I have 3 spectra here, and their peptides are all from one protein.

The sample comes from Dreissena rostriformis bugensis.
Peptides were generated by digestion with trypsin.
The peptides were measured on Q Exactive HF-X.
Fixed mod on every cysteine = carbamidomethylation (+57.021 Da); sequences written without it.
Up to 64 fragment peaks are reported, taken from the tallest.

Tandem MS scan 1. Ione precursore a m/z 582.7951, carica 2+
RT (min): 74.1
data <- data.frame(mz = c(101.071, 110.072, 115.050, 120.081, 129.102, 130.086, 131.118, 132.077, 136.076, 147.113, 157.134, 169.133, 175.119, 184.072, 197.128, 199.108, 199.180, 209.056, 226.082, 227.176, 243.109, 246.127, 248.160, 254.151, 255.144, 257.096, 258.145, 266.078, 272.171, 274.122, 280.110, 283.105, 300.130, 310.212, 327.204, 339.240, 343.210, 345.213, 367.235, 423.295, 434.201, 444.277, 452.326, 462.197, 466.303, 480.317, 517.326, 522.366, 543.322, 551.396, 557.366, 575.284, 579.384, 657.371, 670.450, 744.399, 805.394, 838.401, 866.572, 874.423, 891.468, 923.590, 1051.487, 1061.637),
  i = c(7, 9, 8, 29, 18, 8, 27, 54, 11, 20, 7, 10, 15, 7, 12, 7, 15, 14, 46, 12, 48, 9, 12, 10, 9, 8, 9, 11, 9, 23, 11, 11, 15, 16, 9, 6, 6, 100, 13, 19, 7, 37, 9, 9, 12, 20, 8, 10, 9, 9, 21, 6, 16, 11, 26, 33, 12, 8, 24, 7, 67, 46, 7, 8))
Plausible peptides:
* LCFSNVTAPR (confidence 99%)
Peaks accounted for: 120.081 imm. F; 175.119 y1; 246.127 a2; 255.144 y2-NH3; 272.171 y2; 274.122 b2; 343.210 y3; 543.322 y5; 657.371 y6; 744.399 y7; 891.468 y8; 1051.487 y9

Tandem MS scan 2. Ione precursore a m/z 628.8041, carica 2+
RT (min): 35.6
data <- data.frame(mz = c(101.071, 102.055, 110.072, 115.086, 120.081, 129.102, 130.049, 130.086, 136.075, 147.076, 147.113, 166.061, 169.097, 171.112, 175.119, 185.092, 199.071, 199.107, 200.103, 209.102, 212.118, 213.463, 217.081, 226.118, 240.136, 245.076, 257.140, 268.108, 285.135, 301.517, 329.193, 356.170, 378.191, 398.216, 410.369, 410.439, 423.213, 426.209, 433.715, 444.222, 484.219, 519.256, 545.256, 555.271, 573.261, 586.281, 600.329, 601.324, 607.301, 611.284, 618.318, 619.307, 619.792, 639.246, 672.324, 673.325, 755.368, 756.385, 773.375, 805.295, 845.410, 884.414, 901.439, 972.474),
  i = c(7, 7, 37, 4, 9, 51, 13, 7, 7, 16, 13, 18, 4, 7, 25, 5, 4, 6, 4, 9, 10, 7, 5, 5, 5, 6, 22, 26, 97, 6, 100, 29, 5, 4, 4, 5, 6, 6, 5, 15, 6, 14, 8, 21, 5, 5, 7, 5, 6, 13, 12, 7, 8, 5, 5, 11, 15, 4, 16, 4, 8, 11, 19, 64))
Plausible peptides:
* FHAQTVEN(deam)GPR (confidence 99%)
Peaks accounted for: 101.071 imm. Q; 102.055 imm. E; 110.072 imm. H; 120.081 imm. F; 175.119 y1; 200.103 internal-AQ; 209.102 internal-HA; 217.081 internal-EN(deam)-CO; 245.076 internal-EN(deam); 257.140 a2; 285.135 b2; 329.193 y3; 356.170 b3; 378.191 y7-H2O++; 426.209 y4-H2O; 444.222 y4; 484.219 b9-H2O++; 555.271 y10++; 573.261 y5; 619.792 parent-H2O++; 672.324 y6; 755.368 y7-H2O; 773.375 y7; 884.414 y8-NH3; 901.439 y8; 972.474 y9

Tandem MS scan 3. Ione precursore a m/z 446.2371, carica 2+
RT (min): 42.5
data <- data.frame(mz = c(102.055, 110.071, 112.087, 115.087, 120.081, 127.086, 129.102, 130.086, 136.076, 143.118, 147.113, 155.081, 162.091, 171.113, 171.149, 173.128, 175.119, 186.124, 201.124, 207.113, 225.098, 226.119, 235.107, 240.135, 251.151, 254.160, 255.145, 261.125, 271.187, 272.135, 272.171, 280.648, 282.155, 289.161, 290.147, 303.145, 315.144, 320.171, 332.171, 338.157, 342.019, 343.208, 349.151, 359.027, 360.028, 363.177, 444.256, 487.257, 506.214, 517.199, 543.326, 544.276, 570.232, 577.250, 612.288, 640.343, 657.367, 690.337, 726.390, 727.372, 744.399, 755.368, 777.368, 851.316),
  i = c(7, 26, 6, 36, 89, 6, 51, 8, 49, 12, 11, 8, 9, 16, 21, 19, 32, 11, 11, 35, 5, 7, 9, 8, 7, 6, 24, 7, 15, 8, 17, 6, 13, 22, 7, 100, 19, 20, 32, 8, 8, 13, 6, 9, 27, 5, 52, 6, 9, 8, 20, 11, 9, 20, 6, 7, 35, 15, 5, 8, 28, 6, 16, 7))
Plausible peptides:
* FSNVTAPR (confidence 99%)
Peaks accounted for: 112.087 imm. R-NH3; 120.081 imm. F; 175.119 y1; 207.113 a2; 235.107 b2; 254.160 y2-H2O; 255.145 y2-NH3; 272.171 y2; 343.208 y3; 349.151 b3; 444.256 y4; 543.326 y5; 640.343 y6-NH3; 657.367 y6; 726.390 y7-H2O; 727.372 y7-NH3; 744.399 y7

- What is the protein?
  Staphylococcal nuclease domain-containing protein 1 (DPMN_051193, A0A9D4CJC2, Dreissena polymorpha).

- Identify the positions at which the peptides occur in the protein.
  LCFSNVTAPR (37-46), FSNVTAPR (39-46), FHAQTVENGPR (692-702).

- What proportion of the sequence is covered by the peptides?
  Sequence coverage is 2% (21 of 907 residues).